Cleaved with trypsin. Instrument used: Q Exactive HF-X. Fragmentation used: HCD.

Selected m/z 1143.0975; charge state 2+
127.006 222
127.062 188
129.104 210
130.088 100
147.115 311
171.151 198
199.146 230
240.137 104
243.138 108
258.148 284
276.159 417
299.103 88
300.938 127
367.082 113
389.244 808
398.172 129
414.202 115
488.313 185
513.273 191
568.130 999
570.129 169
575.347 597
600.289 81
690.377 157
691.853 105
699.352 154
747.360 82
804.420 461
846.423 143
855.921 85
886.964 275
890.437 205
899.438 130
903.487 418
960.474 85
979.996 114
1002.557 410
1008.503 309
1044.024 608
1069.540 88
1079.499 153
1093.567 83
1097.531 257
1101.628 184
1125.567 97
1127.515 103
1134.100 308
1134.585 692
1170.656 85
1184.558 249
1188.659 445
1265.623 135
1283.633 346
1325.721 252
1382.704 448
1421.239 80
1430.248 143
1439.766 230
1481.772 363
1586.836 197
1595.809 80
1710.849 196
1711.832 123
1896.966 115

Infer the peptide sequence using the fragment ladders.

The precursor's neutral mass is 2284.180 Da, given m/z 1143.0975 and charge 2+.

y series (read from the C-terminus; start 19.018, water plus a proton):
y1 147.115: +128.097 = K
y2 276.159: +129.044 = E
y3 389.244: +113.085 = L/I
y4 488.313: +99.069 = V
y5 575.347: +87.034 = S
y6 690.377: +115.030 = D
y7 804.420: +114.043 = N
y8 903.487: +99.067 = V
y9 1002.557: +99.070 = V
y10 1101.628: +99.071 = V
y11 1188.659: +87.031 = S
y12 1325.721: +137.062 = H
y13 1439.766: +114.045 = N
y14 1586.836: +147.070 = F
The gap from the last y ion to the whole peptide (MH+) is 698.35, which corresponds to an unresolved gap

The b ladder begins at 1.007 (a proton) and is read from the N-terminus:
b2 199.146: +198.139 = a mass that would fit V + V
b? 513.273: +314.127 = perhaps Q + W (order unknown)
b? 699.352: +186.079 = W
b? 846.423: +147.071 = F
b? 960.474: +114.051 = N
b? 1097.531: +137.057 = H
b? 1184.558: +87.027 = S
b? 1283.633: +99.075 = V
b? 1382.704: +99.071 = V
b? 1481.772: +99.068 = V
b? 1595.809: +114.037 = N
b? 1710.849: +115.040 = D

What the steps support is <198.139><314.127>WFNHSVVVNDSVLEK; they leave the rest open. Mass does not tell L from I, so L stands for either.

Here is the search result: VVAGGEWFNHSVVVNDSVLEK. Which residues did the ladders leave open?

198.139 = VV (calculated 198.137)
314.127 = AGGE (calculated 314.123)
Its calculated mass is 2284.149 Da, and the precursor gives 2284.180.

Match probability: 0.99
Matched peaks: 129.104 y1-H2O, 130.088 y1-NH3, 147.115 y1, 171.151 a2, 199.146 b2, 243.138 internal-LE, 258.148 y2-H2O, 276.159 y2, 389.244 y3, 488.313 y4, 513.273 b6, 575.347 y5, 690.377 y6, 691.853 b13²⁺, 699.352 b7, 804.420 y7, 846.423 b8, 855.921 b16²⁺, 886.964 y15²⁺, 890.437 b17-H2O²⁺, 899.438 b17²⁺, 903.487 y8, 960.474 b9, 979.996 y17²⁺, 1002.557 y9, 1008.503 y18²⁺, 1044.024 y19²⁺, 1069.540 a10, 1093.567 y20²⁺, 1097.531 b10, 1101.628 y10, 1134.100 prec-H2O²⁺, 1134.585 prec-NH3²⁺, 1170.656 y11-H2O, 1184.558 b11, 1188.659 y11, 1265.623 b12-H2O, 1283.633 b12, 1325.721 y12, 1382.704 b13, 1439.766 y13, 1481.772 b14, 1586.836 y14, 1595.809 b15, 1710.849 b16